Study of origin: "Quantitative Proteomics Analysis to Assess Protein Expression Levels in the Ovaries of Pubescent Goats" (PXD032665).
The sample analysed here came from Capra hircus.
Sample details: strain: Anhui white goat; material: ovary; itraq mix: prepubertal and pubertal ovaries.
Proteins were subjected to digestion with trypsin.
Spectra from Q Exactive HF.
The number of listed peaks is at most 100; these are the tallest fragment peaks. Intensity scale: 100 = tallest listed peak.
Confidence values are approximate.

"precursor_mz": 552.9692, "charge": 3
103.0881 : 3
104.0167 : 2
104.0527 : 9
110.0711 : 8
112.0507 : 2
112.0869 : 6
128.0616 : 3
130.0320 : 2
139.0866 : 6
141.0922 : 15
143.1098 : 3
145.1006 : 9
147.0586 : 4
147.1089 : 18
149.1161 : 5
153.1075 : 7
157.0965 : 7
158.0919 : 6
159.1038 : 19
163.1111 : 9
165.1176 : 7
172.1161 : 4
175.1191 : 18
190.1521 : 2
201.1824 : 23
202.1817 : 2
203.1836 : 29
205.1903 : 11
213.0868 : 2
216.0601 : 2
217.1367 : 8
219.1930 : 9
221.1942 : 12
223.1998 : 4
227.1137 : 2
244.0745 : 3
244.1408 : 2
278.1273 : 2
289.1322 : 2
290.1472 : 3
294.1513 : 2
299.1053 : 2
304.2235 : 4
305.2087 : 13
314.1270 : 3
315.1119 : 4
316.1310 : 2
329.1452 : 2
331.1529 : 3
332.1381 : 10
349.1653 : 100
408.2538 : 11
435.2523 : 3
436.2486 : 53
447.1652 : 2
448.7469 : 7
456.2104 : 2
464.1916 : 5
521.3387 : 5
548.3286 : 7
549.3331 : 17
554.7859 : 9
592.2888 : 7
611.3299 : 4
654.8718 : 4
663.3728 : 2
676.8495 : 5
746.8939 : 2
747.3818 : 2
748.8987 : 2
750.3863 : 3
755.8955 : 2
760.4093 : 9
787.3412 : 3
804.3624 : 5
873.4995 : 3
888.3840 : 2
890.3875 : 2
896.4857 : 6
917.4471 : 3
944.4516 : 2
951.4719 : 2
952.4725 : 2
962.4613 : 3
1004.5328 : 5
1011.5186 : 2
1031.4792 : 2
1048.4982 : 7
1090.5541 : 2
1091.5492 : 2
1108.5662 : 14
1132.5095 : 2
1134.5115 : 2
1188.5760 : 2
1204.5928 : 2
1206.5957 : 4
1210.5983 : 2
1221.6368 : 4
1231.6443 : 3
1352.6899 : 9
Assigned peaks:
175.1191 y1
349.1653 y2
464.1916 y3
896.4857 y4
448.7469 y4++
1011.5186 y5
1108.5662 y6
554.7859 y6++
1221.6368 y7
611.3299 y7++
436.2486 b1
549.3331 b2
654.8718 b6++
158.0919 y1-NH3
331.1529 y2-H2O
332.1381 y2-NH3
447.1652 y3-NH3
1090.5541 y6-H2O
1091.5492 y6-NH3
408.2538 a1
521.3387 a2
213.0868 int PD
548.3286 int DK(+304.21)
760.4093 int PDK(+304.21)D
104.0527 imm(M)
112.0869 imm(R-NH3)
305.2087 tag ion
Best candidate: (+304.21)-MLPDK(+304.21)DC(+71.04)R, 0.90
Modifications: an iTRAQ 8-plex tag on the N-terminus, an iTRAQ 8-plex tag on K5 and propionamide on C7
Molecular formula: C56[13C]14H121N19[15N]2O20S2
Bonds covered: 7 of 7
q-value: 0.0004